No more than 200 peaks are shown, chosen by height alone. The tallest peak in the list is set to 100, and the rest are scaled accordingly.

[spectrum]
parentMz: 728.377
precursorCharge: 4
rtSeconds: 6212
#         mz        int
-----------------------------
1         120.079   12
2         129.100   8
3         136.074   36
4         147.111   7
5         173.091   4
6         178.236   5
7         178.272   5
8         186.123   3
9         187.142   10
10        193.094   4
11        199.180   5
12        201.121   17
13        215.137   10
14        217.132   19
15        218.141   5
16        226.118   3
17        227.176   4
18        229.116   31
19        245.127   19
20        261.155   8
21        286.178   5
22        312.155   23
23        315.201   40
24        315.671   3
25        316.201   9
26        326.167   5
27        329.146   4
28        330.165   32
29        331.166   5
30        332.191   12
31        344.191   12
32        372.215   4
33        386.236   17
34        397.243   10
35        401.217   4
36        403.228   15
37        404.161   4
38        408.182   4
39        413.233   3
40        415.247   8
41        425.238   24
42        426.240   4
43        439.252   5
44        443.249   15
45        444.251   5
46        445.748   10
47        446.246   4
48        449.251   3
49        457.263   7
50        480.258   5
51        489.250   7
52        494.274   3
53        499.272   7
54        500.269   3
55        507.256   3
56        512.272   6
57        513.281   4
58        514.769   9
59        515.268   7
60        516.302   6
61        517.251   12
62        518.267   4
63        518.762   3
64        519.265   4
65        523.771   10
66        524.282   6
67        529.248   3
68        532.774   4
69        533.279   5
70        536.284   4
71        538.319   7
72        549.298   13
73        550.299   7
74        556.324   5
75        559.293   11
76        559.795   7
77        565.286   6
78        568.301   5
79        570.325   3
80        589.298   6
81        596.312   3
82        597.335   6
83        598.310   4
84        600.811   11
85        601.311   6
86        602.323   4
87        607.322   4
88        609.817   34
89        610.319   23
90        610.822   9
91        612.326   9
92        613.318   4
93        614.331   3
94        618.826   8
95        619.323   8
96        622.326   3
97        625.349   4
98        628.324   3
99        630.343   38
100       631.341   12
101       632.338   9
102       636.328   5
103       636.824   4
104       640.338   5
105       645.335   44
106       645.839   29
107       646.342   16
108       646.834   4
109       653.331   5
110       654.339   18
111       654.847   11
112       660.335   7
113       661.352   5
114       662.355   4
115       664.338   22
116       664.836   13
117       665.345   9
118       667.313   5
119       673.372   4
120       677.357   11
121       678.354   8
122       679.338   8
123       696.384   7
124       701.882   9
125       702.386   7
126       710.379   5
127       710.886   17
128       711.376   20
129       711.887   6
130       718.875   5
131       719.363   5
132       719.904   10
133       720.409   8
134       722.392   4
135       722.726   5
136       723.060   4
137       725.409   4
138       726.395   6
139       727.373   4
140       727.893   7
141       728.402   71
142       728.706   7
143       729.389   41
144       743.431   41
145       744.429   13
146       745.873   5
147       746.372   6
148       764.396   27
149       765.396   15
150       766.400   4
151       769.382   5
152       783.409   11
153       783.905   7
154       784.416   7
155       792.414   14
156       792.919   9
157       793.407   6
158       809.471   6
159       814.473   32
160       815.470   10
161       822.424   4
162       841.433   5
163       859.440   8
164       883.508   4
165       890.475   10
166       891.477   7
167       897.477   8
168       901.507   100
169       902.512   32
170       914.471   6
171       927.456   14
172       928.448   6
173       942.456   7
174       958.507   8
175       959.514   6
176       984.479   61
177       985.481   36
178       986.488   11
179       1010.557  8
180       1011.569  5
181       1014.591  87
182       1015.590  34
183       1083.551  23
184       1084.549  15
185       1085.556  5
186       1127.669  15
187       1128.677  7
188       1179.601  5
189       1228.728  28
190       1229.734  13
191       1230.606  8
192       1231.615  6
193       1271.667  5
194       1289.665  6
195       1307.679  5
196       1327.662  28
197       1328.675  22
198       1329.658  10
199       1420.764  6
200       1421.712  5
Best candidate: EHHLIIFSSATALYPFVGYSQYAPAK, 98%
Chemical formula: C139H200N32O37
Bond coverage: 21 of 25
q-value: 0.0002
Order not fixed by the main ion series: E1-H3, P24-A25
Peak identities:
* 120.079 = F immonium
* 136.074 = Y immonium
* 147.111 = y1
* 173.091 = b4³⁺
* 199.180 = internal-LI-CO
* 201.121 = y2-NH3
* 217.132 = internal-PF-CO
* 227.176 = internal-LI
* 245.127 = internal-PF
* 286.178 = internal-TAL
* 315.201 = y3
* 315.671 = b5²⁺
* 316.201 = y3 isotope
* 372.215 = b6²⁺
* 386.236 = y4
* 401.217 = internal-PFVG
* 404.161 = b3
* 445.748 = b7²⁺
* 446.246 = b7²⁺ isotope
* 480.258 = b8-H2O²⁺
* 517.251 = b4
* 523.771 = b9-H2O²⁺
* 532.774 = b9²⁺
* 533.279 = y10-H2O²⁺
* 549.298 = y5
* 550.299 = y5 isotope
* 559.293 = b10-H2O²⁺
* 559.795 = b10-H2O²⁺ isotope
* 568.301 = b10²⁺
* 609.817 = b11-H2O²⁺
* 610.319 = b11-H2O²⁺ isotope
* 610.822 = b11-H2O²⁺ 2nd isotope
* 612.326 = b5-H2O
* 618.826 = b11²⁺
* 619.323 = b11²⁺ isotope
* 630.343 = b5
* 631.341 = b5 isotope
* 645.335 = b12-H2O²⁺
* 645.839 = b12-H2O²⁺ isotope
* 646.342 = b12-H2O²⁺ 2nd isotope
* 654.339 = b12²⁺
* 660.335 = y6-NH3
* 664.338 = y12²⁺
* 664.836 = y12²⁺ isotope
* 677.357 = y6
* 678.354 = y6 isotope
* 701.882 = b13-H2O²⁺
* 702.386 = b13-H2O²⁺ isotope
* 710.886 = b13²⁺
* 725.409 = b6-H2O
* 743.431 = b6
* 744.429 = b6 isotope
* 745.873 = y13²⁺
* 746.372 = y7-H2O
* 764.396 = y7
* 765.396 = y7 isotope
* 766.400 = y7 2nd isotope
* 783.409 = b14-H2O²⁺
* 783.905 = b14-H2O²⁺ isotope
* 792.414 = b14²⁺
* 792.919 = b14²⁺ isotope
* 793.407 = y14-H2O²⁺
* 890.475 = b7
* 891.477 = b7 isotope
* 914.471 = b16²⁺
* 927.456 = y8
* 984.479 = y9
* 985.481 = y9 isotope
* 986.488 = y9 2nd isotope
* 1083.551 = y10
* 1084.549 = y10 isotope
* 1085.556 = y10 2nd isotope
* 1230.606 = y11
* 1231.615 = y11 isotope
* 1289.665 = b12-H2O
* 1307.679 = b12
* 1327.662 = y12
* 1328.675 = y12 isotope
* 1420.764 = b13

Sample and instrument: Yeast (Saccharomyces cerevisiae) strains expressing HA-tagged Tom40 or a Tom40-18 variant were compared with a pdr5-deletion strain carrying the empty p426-ADH vector, four replicates each. The design likely probes proteins associated with the mitochondrial outer membrane translocase Tom40. The sample: organism: Saccharomyces cerevisiae. Protease: trypsin. Fragmentation: HCD.